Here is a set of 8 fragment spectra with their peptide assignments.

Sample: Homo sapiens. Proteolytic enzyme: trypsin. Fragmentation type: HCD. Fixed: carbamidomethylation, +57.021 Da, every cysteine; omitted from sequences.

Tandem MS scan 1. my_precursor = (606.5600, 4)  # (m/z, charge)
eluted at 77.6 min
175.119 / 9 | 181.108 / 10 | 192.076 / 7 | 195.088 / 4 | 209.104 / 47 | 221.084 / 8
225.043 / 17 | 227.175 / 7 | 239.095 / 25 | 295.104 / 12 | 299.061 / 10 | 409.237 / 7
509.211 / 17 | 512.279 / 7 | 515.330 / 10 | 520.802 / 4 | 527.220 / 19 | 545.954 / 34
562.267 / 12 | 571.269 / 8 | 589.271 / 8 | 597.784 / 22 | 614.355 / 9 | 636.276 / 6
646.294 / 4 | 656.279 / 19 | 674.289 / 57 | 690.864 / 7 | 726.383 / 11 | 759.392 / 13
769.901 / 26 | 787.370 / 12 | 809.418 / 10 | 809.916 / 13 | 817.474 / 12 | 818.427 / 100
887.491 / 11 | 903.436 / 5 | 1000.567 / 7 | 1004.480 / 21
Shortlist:
  HASSGSFLPSANEHLKEDLNLR picked at isotope +1 (good, 90%)
Theoretical neutral mass: 2421.2037 Da
Matched intensity: 67%
From protein: Glutaredoxin-3 (GLRX3, O76003)
Fragment ions:
- 175.119: y1
- 181.108: a2
- 209.104: b2
- 509.211: b6-18
- 515.330: y4
- 527.220: b6
- 545.954: y14(3+)
- 636.276: int(PSANEH)
- 646.294: a7
- 656.279: b7-18
- 674.289: b7
- 690.864: y11(2+)
- 726.383: y12(2+)
- 759.392: y6
- 769.901: y13(2+)
- 787.370: b8
- 809.418: y14-18(2+)
- 809.916: y14-17(2+)
- 818.427: y14(2+)
- 887.491: y7

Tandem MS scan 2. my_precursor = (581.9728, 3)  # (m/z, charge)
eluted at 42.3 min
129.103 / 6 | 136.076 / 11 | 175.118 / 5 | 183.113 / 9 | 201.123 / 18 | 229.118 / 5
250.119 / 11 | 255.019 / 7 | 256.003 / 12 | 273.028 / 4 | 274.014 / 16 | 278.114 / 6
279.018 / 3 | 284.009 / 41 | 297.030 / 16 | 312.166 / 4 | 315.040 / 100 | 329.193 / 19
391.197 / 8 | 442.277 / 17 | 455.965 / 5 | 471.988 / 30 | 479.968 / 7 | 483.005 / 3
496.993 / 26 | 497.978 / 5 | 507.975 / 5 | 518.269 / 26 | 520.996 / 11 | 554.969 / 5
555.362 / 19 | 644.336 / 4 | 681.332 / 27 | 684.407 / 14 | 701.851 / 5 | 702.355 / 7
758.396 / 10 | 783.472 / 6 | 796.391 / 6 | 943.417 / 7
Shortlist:
  EVLDKNDM[Oxidation]VELLGPR (firm, 99%)
Theoretical neutral mass: 1742.8873 Da
Precursor error: +5.3 ppm
Matched intensity: 26%
From protein: Mitochondrial inner membrane m-AAA protease component AFG3L2 (AFG3L2, Q9Y4W6)
Fragment ions:
- 175.118: y1
- 201.123: a2
- 229.118: b2
- 312.166: y3-17
- 329.193: y3
- 442.277: y4
- 555.362: y5
- 644.336: y11(2+)
- 684.407: y6
- 701.851: y12(2+)
- 702.355: y12(2+) iso1
- 758.396: y13(2+)
- 783.472: y7
- 796.391: b7-18
- 943.417: b8-18

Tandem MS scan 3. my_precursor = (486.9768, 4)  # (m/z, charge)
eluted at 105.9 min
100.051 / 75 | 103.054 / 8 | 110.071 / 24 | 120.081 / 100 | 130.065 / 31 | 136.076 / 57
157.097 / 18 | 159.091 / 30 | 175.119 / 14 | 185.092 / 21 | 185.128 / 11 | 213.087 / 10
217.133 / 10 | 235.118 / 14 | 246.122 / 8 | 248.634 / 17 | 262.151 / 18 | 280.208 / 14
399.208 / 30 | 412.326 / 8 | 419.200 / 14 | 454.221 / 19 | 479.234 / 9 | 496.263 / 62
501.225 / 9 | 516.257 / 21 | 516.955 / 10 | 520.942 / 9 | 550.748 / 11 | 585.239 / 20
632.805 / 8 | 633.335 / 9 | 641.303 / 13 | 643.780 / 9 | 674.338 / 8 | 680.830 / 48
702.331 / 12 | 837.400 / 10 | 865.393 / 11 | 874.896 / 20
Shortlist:
  [Acetyl]-GPSWDPFRDWYPHSR (firm, 99%)
Theoretical neutral mass: 1943.8703 Da
Precursor error: +4.0 ppm
Matched intensity: 72%
From protein: Heat shock protein beta-1 (HSPB1, P04792)
Fragment ions:
- 110.071: H immonium
- 120.081: F immonium
- 136.076: Y immonium
- 157.097: int(PS-28)
- 159.091: W immonium
- 175.119: y1
- 185.092: int(PS)
- 213.087: int(DP)
- 235.118: int(PH)
- 248.634: y4(2+)
- 262.151: y2
- 399.208: y3
- 419.200: int(FRD)
- 454.221: y10(3+)
- 479.234: y4-17
- 496.263: y4
- 516.257: int(DPFR)
- 550.748: b9(2+)
- 585.239: b5
- 643.780: b10(2+)
- 680.830: y10(2+)
- 702.331: int(PFRDW)
- 865.393: int(PFRDWY)
- 874.896: y13(2+)

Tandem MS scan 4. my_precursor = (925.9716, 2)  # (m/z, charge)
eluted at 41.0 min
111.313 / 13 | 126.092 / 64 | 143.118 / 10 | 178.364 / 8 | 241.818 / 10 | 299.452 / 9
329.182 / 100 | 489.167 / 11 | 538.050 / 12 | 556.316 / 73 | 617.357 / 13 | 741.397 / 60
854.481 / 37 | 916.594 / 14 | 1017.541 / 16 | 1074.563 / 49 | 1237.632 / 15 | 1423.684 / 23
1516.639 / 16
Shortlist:
  [Acetyl]-TGKVGEYGYLGQPNAVR (firm, 98%)
Theoretical neutral mass: 1849.9323 Da
Precursor error: -2.0 ppm
Matched intensity: 67%
From protein: Homeobox protein Hox-A1 (HOXA1, P49639)
Fragment ions:
- 329.182: b3
- 556.316: y5
- 741.397: y7
- 854.481: y8
- 1017.541: y9
- 1074.563: y10
- 1237.632: y11
- 1423.684: y13

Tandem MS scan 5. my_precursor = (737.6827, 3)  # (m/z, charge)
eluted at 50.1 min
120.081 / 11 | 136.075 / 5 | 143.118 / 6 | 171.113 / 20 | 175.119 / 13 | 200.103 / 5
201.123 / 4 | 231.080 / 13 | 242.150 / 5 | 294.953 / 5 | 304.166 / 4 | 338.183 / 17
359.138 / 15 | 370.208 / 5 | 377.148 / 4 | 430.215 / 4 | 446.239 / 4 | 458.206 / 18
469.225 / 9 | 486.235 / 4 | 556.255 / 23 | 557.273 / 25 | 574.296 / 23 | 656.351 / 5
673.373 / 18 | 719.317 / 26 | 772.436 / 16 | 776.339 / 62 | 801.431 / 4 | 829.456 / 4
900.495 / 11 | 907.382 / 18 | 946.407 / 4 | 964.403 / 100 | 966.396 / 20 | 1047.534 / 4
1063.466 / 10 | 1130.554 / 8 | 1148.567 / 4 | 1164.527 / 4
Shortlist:
  VAAQGFVVGAM[Oxidation]TVGMGYSMYR (firm, 99%)
Theoretical neutral mass: 2210.0323 Da
Precursor error: -2.7 ppm
Matched intensity: 82%
From protein: HIG1 domain family member 1A, mitochondrial (HIGD1A, Q9Y241)
Fragment ions:
- 120.081: F immonium
- 136.075: Y immonium
- 143.118: a2
- 171.113: b2
- 175.119: y1
- 200.103: int(AQ)
- 201.123: int(TV)
- 242.150: b3
- 304.166: int(GFV)
- 338.183: y2
- 370.208: b4
- 377.148: int(GAM[Oxidation]T)
- 469.225: y3
- 556.255: y4
- 557.273: b6-17
- 574.296: b6
- 673.373: b7
- 719.317: y5
- 772.436: b8
- 776.339: y6
- 829.456: b9
- 900.495: b10
- 907.382: y7
- 964.403: y8
- 1047.534: b11
- 1063.466: y9
- 1148.567: b12
- 1164.527: y10

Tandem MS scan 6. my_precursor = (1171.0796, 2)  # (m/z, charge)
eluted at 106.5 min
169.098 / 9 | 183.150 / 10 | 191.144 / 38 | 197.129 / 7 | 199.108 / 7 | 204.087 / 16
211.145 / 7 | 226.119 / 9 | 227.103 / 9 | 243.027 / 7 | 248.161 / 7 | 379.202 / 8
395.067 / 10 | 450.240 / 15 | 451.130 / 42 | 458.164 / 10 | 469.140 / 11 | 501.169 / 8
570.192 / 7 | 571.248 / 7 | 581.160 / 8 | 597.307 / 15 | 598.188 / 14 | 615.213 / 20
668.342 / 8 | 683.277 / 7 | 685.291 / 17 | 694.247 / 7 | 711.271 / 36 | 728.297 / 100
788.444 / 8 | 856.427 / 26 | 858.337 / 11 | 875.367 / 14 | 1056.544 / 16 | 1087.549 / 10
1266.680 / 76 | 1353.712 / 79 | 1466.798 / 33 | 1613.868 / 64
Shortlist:
  [Acetyl]-NDNDNIFLSPLSISTAFAMTK (firm, 99%)
Theoretical neutral mass: 2340.1308 Da
Precursor error: +5.9 ppm
Matched intensity: 46%
From protein: Antithrombin-III (SERPINC1, P01008)
Fragment ions:
- 183.150: int(PL-28)
- 211.145: int(PL)
- 248.161: y2
- 379.202: y3
- 450.240: y4
- 597.307: y5
- 668.342: y6
- 856.427: y8
- 858.337: b7-17
- 1056.544: y10
- 1266.680: y12
- 1353.712: y13
- 1466.798: y14
- 1613.868: y15

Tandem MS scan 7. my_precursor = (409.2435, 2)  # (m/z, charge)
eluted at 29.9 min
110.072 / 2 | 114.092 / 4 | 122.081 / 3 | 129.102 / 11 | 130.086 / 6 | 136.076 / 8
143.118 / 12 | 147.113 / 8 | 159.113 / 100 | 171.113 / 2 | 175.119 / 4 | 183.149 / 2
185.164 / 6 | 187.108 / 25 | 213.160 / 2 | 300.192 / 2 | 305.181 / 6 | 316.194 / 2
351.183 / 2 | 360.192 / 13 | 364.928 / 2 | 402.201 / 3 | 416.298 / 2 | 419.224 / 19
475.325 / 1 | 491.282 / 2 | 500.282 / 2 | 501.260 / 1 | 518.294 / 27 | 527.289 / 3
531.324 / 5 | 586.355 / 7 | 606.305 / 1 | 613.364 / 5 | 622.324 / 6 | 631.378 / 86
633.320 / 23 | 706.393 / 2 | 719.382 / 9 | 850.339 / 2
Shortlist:
  SVLVNGTK (firm, 99%)
Theoretical neutral mass: 816.4705 Da
Precursor error: +2.4 ppm
Matched intensity: 72%
From protein: Tumor necrosis factor receptor superfamily member 9 (TNFRSF9, Q07011)
Fragment ions:
- 129.102: y1-18
- 130.086: y1-17
- 147.113: y1
- 159.113: a2
- 185.164: int(VL-28)
- 187.108: b2
- 213.160: int(VL)
- 300.192: b3
- 305.181: y3
- 316.194: y6(2+)
- 402.201: y4-17
- 419.224: y4
- 500.282: y5-18
- 518.294: y5
- 613.364: y6-18
- 631.378: y6

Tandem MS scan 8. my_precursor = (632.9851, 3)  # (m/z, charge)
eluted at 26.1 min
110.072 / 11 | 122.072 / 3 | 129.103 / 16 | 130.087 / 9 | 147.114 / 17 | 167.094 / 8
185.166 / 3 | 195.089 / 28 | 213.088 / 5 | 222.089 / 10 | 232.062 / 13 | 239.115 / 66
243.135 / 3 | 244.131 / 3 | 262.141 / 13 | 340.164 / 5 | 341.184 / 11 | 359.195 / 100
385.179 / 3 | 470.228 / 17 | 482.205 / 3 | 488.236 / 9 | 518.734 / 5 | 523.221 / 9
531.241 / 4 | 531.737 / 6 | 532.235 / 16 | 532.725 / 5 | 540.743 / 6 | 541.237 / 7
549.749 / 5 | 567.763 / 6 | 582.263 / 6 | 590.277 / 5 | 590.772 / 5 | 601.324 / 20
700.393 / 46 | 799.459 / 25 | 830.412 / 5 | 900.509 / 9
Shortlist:
  THTGKEDNNTVVLEPDK (firm, 99%)
Theoretical neutral mass: 1895.9225 Da
Precursor error: +5.8 ppm
Matched intensity: 76%
From protein: Nuclear receptor coactivator 7 (NCOA7, Q8NI08)
Fragment ions:
- 110.072: H immonium
- 129.103: y1-18
- 130.087: y1-17
- 147.114: y1
- 213.088: int(PD)
- 239.115: b2
- 243.135: int(LE)
- 244.131: y2-18
- 262.141: y2
- 340.164: b3
- 341.184: y3-18
- 359.195: y3
- 385.179: b7(2+)
- 470.228: y4-18
- 488.236: y4
- 540.743: b10-18(2+)
- 541.237: b10-17(2+)
- 549.749: b10(2+)
- 590.277: b11-18(2+)
- 590.772: b11-17(2+)
- 601.324: y5
- 700.393: y6
- 799.459: y7
- 900.509: y8